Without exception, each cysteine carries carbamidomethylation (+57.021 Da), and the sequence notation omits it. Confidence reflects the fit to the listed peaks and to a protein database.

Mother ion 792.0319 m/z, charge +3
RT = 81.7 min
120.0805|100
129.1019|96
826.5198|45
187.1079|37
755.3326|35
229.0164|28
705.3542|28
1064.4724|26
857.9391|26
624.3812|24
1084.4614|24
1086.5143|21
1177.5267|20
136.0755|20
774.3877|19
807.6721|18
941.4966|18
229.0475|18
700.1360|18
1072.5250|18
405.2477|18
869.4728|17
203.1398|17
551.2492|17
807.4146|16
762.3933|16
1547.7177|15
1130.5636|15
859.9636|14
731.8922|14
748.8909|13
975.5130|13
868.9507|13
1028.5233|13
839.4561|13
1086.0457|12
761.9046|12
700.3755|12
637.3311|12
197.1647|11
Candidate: KVSENDFEDLLSNQGFSSRSD
Estimated probability: 0.90
Calculated monoisotopic mass: 2373.0721 Da | Matched intensity: 24% | Bond coverage: 5 of 20 | From protein: Cyclin-G-associated kinase (GAK, O14976) | Order taken from the database: K1-D9, S12-Q14, G15-F16, S17-D21
Labelled peaks: 120.08 (imm(F)), 551.25 (y5+), 755.33 (y7+), 1064.47 (b9+), 1084.46 (y10+), 1177.53 (b10+)

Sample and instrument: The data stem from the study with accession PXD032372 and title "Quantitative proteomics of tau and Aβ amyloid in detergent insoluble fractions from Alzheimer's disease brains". The analysed material came from Homo sapiens. Recorded for this sample: material: frontal cortex; clinical group: Alzheimer's disease. The peptides result from digestion with Lys-N. Acquired on Orbitrap Eclipse with HCD.